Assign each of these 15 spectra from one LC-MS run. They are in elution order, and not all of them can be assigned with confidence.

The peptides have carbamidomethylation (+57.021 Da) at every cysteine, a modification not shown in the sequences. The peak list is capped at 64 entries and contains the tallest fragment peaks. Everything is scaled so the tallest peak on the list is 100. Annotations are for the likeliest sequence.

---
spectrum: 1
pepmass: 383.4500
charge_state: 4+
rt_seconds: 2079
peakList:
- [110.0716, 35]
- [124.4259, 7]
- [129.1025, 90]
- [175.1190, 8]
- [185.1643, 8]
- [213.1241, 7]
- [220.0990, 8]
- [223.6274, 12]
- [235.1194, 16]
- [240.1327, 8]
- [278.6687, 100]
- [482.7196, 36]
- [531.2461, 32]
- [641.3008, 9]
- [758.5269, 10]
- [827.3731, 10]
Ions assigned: 175.1190 -> y1; 827.3731 -> y7; 482.7196 -> y8(2+); 531.2461 -> y9(2+); 185.1643 -> a2; 110.0716 -> imm. H
Possible identities:
* VLKEPHDATNHNR [probable]
Theoretical neutral mass: 1529.7699 Da | Backbone bonds with an ion: 4 of 12 | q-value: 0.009

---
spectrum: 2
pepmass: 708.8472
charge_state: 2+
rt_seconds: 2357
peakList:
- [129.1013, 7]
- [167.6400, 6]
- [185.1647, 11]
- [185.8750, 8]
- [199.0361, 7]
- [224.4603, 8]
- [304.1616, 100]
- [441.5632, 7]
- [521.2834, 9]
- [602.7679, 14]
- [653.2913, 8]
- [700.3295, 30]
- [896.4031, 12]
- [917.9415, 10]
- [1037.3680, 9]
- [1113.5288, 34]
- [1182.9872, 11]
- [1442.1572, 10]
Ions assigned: 304.1616 -> y2; 653.2913 -> y5; 896.4031 -> y7; 602.7679 -> y10(2+); 521.2834 -> b5; 1113.5288 -> b10; 185.1647 -> a2; 700.3295 -> p-NH3(2+)
Possible identities:
* LVGNHKDAYDER [probable]
Theoretical neutral mass: 1415.6793 Da | Backbone bonds with an ion: 4 of 11 | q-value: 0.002

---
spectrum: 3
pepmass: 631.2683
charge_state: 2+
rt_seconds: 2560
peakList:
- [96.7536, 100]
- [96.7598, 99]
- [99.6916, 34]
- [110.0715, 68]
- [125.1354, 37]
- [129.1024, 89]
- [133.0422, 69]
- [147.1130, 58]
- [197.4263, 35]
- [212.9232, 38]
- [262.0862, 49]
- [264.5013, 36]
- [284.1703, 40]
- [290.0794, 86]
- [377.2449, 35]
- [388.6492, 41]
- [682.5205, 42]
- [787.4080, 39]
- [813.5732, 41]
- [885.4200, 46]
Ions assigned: 147.1130 -> y1; 284.1703 -> y2; 885.4200 -> y7; 290.0794 -> b2; 129.1024 -> y1-H2O; 133.0422 -> a1; 262.0862 -> a2; 110.0715 -> imm. H
Possible identities:
* CESCDINVHK [probable]
Theoretical neutral mass: 1260.5227 Da | Backbone bonds with an ion: 4 of 9 | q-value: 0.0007

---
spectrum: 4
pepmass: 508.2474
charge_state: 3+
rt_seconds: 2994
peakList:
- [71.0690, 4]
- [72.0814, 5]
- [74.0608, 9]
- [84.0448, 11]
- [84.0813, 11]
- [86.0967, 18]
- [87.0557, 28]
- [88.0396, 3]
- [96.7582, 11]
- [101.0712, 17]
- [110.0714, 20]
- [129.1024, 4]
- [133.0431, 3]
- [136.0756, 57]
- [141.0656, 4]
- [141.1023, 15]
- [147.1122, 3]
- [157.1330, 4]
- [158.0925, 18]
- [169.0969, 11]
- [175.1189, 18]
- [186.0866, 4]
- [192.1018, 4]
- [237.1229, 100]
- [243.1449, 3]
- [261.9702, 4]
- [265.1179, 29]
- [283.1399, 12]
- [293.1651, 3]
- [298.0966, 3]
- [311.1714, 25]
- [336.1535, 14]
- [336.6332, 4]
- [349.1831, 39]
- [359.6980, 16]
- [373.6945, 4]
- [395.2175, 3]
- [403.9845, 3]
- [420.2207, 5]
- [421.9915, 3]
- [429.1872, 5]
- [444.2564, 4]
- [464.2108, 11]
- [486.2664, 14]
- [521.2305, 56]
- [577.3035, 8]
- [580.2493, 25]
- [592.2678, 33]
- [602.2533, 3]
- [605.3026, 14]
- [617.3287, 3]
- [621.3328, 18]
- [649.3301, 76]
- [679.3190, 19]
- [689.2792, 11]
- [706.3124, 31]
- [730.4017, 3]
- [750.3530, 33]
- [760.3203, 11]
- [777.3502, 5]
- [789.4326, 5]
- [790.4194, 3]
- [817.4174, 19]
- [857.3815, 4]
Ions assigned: 175.1189 -> y1; 349.1831 -> y3; 464.2108 -> y4; 521.2305 -> y5; 592.2678 -> y6; 706.3124 -> y7; 777.3502 -> y8; 486.2664 -> b4; 649.3301 -> b5; 373.6945 -> b6(2+); 817.4174 -> b7; 158.0925 -> y1-NH3; 689.2792 -> y7-NH3; 760.3203 -> y8-NH3; 857.3815 -> y9-NH3; 429.1872 -> y9-NH3(2+); 621.3328 -> a5; 141.1023 -> internal-PA-CO; 169.0969 -> internal-PA; 186.0866 -> internal-AN; 237.1229 -> internal-TY-CO; 265.1179 -> internal-TY; 283.1399 -> internal-PAN; 74.0608 -> imm. T; 86.0967 -> imm. L/I; 87.0557 -> imm. N; 88.0396 -> imm. D; 136.0756 -> imm. Y
Possible identities:
* LRDTYPANAGDSSR [confident]
Theoretical neutral mass: 1521.7172 Da | Backbone bonds with an ion: 9 of 13 | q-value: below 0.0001

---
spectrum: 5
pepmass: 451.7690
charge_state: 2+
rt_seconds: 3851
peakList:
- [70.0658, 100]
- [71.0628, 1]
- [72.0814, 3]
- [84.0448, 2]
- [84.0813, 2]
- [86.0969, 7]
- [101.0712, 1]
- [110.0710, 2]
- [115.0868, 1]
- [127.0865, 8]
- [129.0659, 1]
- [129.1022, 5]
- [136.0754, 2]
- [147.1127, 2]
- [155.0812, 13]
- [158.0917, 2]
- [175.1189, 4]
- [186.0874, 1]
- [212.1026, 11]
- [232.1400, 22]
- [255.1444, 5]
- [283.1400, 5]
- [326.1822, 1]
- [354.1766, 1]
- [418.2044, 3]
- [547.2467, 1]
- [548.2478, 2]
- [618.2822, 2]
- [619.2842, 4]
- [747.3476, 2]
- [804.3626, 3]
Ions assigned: 147.1127 -> y1; 129.1022 -> y1-H2O; 101.0712 -> a1; 84.0448 -> imm. Q-NH3; 84.0813 -> imm. K-NH3; 86.0969 -> imm. L/I
Possible identities:
* QQALTTIK [possible]

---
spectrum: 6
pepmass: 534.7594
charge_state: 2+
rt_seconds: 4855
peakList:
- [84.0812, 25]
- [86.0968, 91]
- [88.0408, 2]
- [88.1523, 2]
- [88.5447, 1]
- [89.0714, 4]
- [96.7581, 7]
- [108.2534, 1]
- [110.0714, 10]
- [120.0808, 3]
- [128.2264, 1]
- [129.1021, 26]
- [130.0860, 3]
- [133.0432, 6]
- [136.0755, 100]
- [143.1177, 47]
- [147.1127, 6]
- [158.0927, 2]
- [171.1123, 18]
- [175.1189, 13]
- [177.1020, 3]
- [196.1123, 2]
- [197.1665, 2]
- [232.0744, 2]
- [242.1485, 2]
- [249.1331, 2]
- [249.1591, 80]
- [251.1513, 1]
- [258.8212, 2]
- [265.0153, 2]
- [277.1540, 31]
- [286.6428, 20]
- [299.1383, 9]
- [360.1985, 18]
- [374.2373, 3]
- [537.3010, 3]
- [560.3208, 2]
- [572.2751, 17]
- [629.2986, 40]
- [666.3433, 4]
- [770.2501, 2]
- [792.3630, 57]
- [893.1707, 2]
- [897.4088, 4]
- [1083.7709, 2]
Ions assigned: 175.1189 -> y1; 360.1985 -> y3; 572.2751 -> y5; 286.6428 -> y5(2+); 629.2986 -> y6; 792.3630 -> y7; 277.1540 -> b2; 158.0927 -> y1-NH3; 249.1591 -> a2; 86.0968 -> imm. L/I; 136.0755 -> imm. Y
Possible identities:
* IYYGPDANR [confident]
Theoretical neutral mass: 1067.5036 Da | Backbone bonds with an ion: 5 of 8 | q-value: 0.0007

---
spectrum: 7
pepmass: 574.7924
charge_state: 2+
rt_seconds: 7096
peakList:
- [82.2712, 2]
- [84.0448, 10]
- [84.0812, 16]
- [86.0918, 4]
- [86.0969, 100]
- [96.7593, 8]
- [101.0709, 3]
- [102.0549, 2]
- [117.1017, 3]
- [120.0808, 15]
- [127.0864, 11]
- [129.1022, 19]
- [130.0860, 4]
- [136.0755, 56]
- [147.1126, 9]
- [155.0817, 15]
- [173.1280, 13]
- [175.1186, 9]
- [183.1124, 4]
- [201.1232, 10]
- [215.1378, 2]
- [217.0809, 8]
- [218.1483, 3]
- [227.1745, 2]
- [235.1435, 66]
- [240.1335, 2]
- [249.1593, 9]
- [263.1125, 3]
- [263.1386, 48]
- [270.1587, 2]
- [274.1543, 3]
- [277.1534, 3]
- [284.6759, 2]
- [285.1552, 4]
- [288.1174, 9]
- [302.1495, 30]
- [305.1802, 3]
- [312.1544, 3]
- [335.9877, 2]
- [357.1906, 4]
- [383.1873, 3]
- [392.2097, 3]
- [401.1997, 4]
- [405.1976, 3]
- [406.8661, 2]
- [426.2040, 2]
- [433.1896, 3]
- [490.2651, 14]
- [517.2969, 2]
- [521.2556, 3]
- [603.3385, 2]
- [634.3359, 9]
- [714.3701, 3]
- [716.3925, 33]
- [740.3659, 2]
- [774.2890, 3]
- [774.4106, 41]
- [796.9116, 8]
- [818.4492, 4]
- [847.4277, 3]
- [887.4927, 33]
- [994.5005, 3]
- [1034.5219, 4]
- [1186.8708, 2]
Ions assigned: 147.1126 -> y1; 716.3925 -> y7; 847.4277 -> y8; 994.5005 -> y9; 155.0817 -> b2; 302.1495 -> b3; 433.1896 -> b4; 129.1022 -> y1-H2O; 130.0860 -> y1-NH3; 127.0864 -> a2; 274.1543 -> a3; 405.1976 -> a4; 84.0448 -> imm. Q-NH3; 84.0812 -> imm. K-NH3; 101.0709 -> imm. Q; 120.0808 -> imm. F
Possible identities:
* GPFMPSSAVQK [probable]
Theoretical neutral mass: 1147.5696 Da | Backbone bonds with an ion: 4 of 10 | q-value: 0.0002

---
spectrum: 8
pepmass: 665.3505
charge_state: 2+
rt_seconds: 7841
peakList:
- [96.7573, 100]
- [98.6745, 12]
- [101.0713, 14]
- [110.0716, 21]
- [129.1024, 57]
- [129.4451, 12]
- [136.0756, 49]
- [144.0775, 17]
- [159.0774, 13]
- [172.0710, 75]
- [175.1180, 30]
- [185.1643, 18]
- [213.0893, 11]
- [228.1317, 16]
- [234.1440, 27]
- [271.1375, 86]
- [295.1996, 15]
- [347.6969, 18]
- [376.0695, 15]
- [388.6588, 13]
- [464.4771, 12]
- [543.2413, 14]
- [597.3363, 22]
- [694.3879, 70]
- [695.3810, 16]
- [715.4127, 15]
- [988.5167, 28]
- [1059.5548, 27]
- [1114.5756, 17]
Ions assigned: 234.1440 -> y2; 715.4127 -> y6; 988.5167 -> y8; 1059.5548 -> y9; 172.0710 -> b2; 271.1375 -> b3; 129.1024 -> y1-H2O; 144.0775 -> a2; 228.1317 -> internal-GVA
Possible identities:
* NGVASWLRPDSK [probable]
Theoretical neutral mass: 1328.6837 Da | Backbone bonds with an ion: 5 of 11 | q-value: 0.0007

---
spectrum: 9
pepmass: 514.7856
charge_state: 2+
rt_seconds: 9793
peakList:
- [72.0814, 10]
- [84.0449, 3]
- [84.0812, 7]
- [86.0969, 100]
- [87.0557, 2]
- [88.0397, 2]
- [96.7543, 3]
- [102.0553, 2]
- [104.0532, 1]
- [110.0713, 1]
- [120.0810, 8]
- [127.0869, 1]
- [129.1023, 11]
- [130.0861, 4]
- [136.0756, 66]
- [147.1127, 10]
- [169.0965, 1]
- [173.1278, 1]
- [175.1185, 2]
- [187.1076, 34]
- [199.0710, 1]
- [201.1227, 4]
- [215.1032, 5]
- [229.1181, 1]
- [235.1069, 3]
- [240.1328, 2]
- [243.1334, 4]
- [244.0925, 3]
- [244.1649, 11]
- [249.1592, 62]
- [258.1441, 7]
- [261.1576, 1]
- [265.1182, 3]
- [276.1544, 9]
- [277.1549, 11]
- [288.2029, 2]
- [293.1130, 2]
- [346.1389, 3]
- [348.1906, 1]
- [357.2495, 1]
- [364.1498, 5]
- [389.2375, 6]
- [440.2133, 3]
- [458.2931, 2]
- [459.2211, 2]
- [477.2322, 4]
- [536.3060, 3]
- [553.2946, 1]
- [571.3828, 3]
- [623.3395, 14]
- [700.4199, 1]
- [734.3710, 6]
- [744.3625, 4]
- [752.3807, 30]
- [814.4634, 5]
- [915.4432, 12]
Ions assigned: 147.1127 -> y1; 244.1649 -> y2; 357.2495 -> y3; 458.2931 -> y4; 571.3828 -> y5; 700.4199 -> y6; 814.4634 -> y7; 215.1032 -> b2; 129.1023 -> y1-H2O; 130.0861 -> y1-NH3; 88.0397 -> a1; 187.1076 -> a2; 72.0814 -> imm. V; 84.0449 -> imm. E-H2O; 84.0812 -> imm. K-NH3; 86.0969 -> imm. L/I; 87.0557 -> imm. N; 102.0553 -> imm. E
Possible identities:
* DVNELTLPK [confident]
Theoretical neutral mass: 1027.5550 Da | Backbone bonds with an ion: 7 of 8 | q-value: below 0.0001
Probable co-eluting peptide: LYESFLEK/2 at m/z 514.77, with 276.1544 -> y2; 277.1549 -> b2; 389.2375 -> y3; 536.3060 -> y4; 623.3395 -> y5; 752.3807 -> y6; 915.4432 -> y7

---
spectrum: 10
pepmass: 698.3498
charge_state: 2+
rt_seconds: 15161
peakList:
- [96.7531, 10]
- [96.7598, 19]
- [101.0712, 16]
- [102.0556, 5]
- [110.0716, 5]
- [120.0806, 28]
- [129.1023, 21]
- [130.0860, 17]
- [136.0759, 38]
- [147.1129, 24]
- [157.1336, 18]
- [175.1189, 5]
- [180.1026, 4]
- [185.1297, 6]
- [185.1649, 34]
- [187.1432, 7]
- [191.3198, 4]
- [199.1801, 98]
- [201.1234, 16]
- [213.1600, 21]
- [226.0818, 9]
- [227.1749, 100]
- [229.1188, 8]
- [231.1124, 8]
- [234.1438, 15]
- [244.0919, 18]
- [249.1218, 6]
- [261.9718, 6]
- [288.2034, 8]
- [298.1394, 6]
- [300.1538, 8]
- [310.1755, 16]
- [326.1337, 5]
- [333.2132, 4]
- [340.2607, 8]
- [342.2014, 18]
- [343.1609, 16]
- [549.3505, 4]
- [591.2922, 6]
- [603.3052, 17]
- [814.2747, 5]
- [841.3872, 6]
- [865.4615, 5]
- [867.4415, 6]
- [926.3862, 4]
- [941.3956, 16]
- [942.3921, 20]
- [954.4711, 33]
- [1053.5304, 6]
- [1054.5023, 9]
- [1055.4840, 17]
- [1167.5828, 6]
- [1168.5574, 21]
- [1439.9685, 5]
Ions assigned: 147.1129 -> y1; 234.1438 -> y2; 333.2132 -> y3; 591.2922 -> y5; 867.4415 -> y7; 954.4711 -> y8; 1053.5304 -> y9; 244.0919 -> b2; 343.1609 -> b3; 129.1023 -> y1-H2O; 130.0860 -> y1-NH3; 226.0818 -> b2-H2O; 326.1337 -> b3-NH3; 101.0712 -> a1; 102.0556 -> imm. E; 136.0759 -> imm. Y
Possible identities:
* QDVVSYLEEVSK [probable]
Theoretical neutral mass: 1394.6929 Da | Backbone bonds with an ion: 8 of 11 | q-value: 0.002

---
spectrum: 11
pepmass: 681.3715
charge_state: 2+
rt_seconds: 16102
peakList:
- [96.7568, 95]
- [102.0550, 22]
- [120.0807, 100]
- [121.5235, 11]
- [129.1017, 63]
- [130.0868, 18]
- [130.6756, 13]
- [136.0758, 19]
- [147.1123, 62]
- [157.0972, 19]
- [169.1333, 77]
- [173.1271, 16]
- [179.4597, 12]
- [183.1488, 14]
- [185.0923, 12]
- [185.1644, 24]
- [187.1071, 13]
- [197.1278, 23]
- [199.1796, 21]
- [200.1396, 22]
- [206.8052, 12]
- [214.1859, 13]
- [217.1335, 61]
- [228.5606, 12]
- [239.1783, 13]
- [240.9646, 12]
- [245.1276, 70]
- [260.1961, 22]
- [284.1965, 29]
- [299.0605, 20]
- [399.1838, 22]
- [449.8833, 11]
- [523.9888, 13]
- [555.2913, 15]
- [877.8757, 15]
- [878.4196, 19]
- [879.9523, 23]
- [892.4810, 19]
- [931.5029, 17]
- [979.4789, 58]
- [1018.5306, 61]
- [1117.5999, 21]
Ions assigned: 147.1123 -> y1; 260.1961 -> y2; 931.5029 -> y9; 1018.5306 -> y10; 1117.5999 -> y11; 245.1276 -> b2; 129.1017 -> y1-H2O; 130.0868 -> y1-NH3; 217.1335 -> a2; 399.1838 -> internal-PVSD; 120.0807 -> imm. F
Possible identities:
* FPVSDISGLADLK [probable]
Theoretical neutral mass: 1360.7238 Da | Backbone bonds with an ion: 5 of 12 | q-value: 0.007

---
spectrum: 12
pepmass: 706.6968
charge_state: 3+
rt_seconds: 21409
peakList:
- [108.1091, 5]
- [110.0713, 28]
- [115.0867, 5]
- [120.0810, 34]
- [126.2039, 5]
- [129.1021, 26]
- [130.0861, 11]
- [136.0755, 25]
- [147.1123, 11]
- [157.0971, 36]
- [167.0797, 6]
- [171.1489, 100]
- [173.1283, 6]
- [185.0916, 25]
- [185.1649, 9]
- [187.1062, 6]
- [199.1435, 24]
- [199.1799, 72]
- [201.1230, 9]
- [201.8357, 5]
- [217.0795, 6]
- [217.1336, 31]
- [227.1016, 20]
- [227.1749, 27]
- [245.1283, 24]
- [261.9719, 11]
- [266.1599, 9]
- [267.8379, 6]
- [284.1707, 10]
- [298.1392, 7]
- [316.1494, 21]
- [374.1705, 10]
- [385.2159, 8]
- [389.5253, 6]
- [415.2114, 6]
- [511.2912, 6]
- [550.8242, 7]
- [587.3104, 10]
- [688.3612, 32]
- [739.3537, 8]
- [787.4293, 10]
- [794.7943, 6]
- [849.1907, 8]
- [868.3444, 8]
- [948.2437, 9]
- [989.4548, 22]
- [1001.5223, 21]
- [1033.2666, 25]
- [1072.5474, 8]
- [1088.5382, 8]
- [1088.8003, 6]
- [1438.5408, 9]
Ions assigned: 147.1123 -> y1; 511.2912 -> y5; 989.4548 -> y9; 1088.5382 -> y10; 739.3537 -> y13(2+); 227.1749 -> b2; 129.1021 -> y1-H2O; 130.0861 -> y1-NH3; 199.1799 -> a2; 298.1392 -> internal-VTD-H2O; 316.1494 -> internal-VTD; 110.0713 -> imm. H; 120.0810 -> imm. F; 136.0755 -> imm. Y
Possible identities:
* LIVTDVPEYVFTDDGHGLK [probable]
Theoretical neutral mass: 2117.0681 Da | Backbone bonds with an ion: 6 of 18 | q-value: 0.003

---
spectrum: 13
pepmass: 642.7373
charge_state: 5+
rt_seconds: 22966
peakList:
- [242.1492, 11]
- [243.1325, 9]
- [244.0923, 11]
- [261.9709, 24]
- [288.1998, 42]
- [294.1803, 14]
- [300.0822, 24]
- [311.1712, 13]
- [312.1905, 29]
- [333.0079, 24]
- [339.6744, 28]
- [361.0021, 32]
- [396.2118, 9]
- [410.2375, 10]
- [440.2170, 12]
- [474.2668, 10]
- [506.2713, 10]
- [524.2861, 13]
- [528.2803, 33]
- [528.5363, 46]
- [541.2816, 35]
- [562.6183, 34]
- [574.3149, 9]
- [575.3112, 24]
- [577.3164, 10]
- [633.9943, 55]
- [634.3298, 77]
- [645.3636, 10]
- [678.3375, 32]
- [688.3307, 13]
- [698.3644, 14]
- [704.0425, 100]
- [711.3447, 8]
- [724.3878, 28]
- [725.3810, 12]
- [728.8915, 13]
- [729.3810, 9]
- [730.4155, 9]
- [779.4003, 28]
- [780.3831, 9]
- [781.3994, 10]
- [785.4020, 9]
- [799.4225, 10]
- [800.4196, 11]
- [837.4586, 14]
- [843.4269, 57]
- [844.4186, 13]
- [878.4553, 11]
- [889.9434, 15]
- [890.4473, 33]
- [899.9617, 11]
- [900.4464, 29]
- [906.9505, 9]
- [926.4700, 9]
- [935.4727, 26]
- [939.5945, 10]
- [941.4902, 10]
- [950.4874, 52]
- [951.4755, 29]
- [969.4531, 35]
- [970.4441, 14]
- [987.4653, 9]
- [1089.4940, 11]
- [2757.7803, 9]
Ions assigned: 541.2816 -> y5; 678.3375 -> y6; 339.6744 -> y6(2+); 396.2118 -> y7(2+); 878.4553 -> y8; 935.4727 -> y9; 728.8915 -> y14(2+); 843.4269 -> y17(2+); 562.6183 -> y17(3+); 899.9617 -> y18(2+); 950.4874 -> y19(2+); 633.9943 -> y19(3+); 704.0425 -> y21(3+); 242.1492 -> b2; 785.4020 -> b7; 987.4653 -> b9; 890.4473 -> b26(3+); 941.4902 -> y19-H2O(2+); 311.1712 -> b3-H2O; 410.2375 -> b4-H2O; 969.4531 -> b9-H2O; 970.4441 -> b9-NH3; 243.1325 -> internal-LE; 294.1803 -> internal-PIT-H2O; 312.1905 -> internal-PIT; 634.3298 -> y19(3+)+i
Possible identities:
* IQSVLEDDSLPITIGGDHSLAIGSIHGHTAR [probable]
Theoretical neutral mass: 3208.6477 Da | Backbone bonds with an ion: 13 of 30 | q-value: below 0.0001

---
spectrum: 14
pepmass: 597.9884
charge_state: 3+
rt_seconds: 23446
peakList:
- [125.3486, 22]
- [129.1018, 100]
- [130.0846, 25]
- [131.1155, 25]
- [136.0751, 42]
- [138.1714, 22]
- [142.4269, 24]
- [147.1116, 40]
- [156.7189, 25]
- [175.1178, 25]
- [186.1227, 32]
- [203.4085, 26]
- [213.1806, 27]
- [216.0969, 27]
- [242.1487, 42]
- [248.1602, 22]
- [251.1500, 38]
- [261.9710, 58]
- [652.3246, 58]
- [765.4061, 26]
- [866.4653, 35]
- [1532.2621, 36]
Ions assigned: 147.1116 -> y1; 248.1602 -> y2; 652.3246 -> y5; 765.4061 -> y6; 866.4653 -> y7; 216.0969 -> b2; 129.1018 -> y1-H2O; 130.0846 -> y1-NH3
Possible identities:
* TNNLEILQTLQEFTK [probable]
Theoretical neutral mass: 1790.9414 Da | Backbone bonds with an ion: 6 of 14 | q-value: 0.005

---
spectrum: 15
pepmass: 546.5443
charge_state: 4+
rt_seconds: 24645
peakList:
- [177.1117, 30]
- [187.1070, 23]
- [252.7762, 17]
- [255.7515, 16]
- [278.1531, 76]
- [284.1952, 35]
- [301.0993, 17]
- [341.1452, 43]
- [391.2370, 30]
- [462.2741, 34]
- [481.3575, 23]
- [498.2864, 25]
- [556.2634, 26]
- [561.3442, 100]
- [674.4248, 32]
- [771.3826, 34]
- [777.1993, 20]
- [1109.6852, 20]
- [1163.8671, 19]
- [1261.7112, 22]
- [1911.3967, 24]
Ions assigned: 278.1531 -> y2; 391.2370 -> y3; 462.2741 -> y4; 561.3442 -> y5; 674.4248 -> y6; 771.3826 -> b7; 556.2634 -> b10(2+); 284.1952 -> internal-IVA; 341.1452 -> internal-PQD
Possible identities:
* FSHLGQTPQDIADVIVALMK [probable]
Theoretical neutral mass: 2182.1456 Da | Backbone bonds with an ion: 7 of 19 | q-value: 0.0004

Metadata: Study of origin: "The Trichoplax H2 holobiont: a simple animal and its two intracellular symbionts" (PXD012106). Sample species: Trichoplax sp. H2. The sample: material: whole animals. The digestion used trypsin. Instrument: Q Exactive (fragmentation by HCD).